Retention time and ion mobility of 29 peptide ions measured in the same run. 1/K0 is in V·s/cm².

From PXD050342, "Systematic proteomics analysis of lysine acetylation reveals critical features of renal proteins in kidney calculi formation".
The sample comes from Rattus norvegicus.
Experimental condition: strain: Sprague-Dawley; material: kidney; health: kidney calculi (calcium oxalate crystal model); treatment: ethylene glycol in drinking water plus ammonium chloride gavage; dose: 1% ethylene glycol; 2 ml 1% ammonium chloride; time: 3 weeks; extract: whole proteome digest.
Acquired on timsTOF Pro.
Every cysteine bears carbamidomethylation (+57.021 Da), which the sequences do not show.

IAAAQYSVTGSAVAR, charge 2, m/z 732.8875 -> 1/K0 1.031, RT 30.7 min
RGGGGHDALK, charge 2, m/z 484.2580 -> 1/K0 0.817, RT 4.3 min
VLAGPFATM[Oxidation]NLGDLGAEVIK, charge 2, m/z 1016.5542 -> 1/K0 1.249, RT 79.1 min
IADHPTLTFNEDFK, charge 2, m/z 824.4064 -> 1/K0 1.084, RT 47.8 min
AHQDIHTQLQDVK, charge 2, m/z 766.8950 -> 1/K0 1.073, RT 13.1 min
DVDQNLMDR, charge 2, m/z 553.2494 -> 1/K0 0.888, RT 24.1 min
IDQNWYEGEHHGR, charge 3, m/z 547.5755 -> 1/K0 0.824, RT 16.1 min
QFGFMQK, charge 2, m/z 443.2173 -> 1/K0 0.813, RT 35.1 min
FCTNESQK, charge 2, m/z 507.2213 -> 1/K0 0.889, RT 7.8 min
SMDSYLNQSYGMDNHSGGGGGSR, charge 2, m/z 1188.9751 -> 1/K0 1.247, RT 34.2 min
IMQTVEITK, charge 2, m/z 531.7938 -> 1/K0 0.872, RT 28.2 min
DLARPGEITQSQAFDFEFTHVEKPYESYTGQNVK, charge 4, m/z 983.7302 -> 1/K0 1.111, RT 65.1 min
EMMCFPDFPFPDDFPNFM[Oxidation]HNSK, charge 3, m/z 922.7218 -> 1/K0 1.019, RT 80.0 min
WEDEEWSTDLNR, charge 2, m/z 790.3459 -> 1/K0 1.048, RT 47.3 min
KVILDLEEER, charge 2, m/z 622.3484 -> 1/K0 0.983, RT 33.9 min
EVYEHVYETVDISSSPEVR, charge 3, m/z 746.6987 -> 1/K0 1.024, RT 47.3 min
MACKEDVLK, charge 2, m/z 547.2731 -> 1/K0 0.922, RT 11.1 min
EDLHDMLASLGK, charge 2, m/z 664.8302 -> 1/K0 0.993, RT 65.6 min
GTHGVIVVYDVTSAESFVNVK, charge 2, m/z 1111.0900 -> 1/K0 1.285, RT 70.3 min
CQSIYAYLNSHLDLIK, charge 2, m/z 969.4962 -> 1/K0 1.266, RT 77.4 min
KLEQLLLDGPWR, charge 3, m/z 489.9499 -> 1/K0 0.799, RT 67.7 min
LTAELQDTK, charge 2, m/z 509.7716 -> 1/K0 0.870, RT 16.8 min
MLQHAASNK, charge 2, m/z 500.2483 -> 1/K0 0.875, RT 6.4 min
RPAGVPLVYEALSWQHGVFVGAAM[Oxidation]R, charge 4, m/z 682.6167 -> 1/K0 0.994, RT 78.6 min
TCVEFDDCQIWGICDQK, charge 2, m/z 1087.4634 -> 1/K0 1.224, RT 70.8 min
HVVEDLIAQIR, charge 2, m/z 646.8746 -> 1/K0 0.982, RT 55.3 min
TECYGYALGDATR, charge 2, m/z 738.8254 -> 1/K0 1.019, RT 33.5 min
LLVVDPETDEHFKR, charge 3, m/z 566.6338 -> 1/K0 0.876, RT 36.5 min
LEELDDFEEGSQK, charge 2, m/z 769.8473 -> 1/K0 1.024, RT 39.5 min